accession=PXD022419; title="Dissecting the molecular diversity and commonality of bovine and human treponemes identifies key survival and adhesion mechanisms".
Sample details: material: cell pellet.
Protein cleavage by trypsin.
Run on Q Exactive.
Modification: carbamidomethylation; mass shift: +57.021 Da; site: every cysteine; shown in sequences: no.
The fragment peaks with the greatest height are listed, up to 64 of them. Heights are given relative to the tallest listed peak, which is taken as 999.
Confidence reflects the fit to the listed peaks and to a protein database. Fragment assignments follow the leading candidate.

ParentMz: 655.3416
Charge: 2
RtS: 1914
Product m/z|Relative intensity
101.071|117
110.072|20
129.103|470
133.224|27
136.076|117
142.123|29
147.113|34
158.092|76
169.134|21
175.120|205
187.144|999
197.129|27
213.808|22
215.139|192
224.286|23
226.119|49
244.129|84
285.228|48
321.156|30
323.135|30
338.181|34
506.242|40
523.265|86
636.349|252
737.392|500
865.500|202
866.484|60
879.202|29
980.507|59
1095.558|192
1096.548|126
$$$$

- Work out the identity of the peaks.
  y1 175.12
y2 338.18
y4 523.27
y5 636.35
y6 737.39
y7 865.50
y8 980.51
y9 1095.56
b2 215.14
y1-NH3 158.09
y2-NH3 321.16
y4-NH3 506.24
b2-H2O 197.13
a2 187.14
int(DK) 244.13
Imm-Y 136.08

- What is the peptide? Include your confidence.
  TLDDKTINAYR
Posterior probability: 0.99